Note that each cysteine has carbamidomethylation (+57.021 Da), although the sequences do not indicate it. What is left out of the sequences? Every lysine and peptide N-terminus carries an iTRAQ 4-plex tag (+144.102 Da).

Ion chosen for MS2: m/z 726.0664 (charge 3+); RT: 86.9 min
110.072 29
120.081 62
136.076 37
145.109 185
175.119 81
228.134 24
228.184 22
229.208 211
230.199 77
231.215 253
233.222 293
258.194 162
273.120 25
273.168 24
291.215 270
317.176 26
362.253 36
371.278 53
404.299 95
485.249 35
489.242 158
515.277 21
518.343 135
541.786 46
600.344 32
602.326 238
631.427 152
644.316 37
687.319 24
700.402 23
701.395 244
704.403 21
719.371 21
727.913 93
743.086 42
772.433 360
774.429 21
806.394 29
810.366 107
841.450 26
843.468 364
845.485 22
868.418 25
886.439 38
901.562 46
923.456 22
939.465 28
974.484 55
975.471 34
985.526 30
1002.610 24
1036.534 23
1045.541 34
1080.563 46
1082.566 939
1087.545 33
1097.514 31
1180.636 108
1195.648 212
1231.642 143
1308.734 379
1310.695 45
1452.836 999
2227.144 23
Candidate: QTDLVAAMAETGNVINIK [0.99]
Mods: only the fixed ones
Precursor error: -1.8 ppm
Intensity explained: 31%
Cleavages seen: 13 of 17
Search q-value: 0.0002
Protein: 2-dehydro-3-deoxyphosphooctonate aldolase (kdsA, Q5F8Z0)
Residues: 118-135
Taxon: Neisseria gonorrhoeae
Assignments:
y1 291.215
y2 404.299
y3 518.343
y4 631.427
y7 901.562
y8 1002.610
b1 273.168
b3 489.242
b4 602.326
b5 701.395
b6 772.433
b7 843.468
b9 1045.541
int(TGN) 273.120
tag ion 145.109

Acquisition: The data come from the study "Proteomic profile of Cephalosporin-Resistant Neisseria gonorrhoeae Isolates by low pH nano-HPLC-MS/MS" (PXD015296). Source species: Neisseria gonorrhoeae. The sample: material: cells; medium: GC agar; time: 20 h growth; extract: whole-cell lysate, tryptic peptides; itraq channels: reference strain ATCC 49226 (114) and three cephalosporin-resistant clinical isolates (115, 116, 117). The peptides come from proteins digested with trypsin. Instrument | Q Exactive.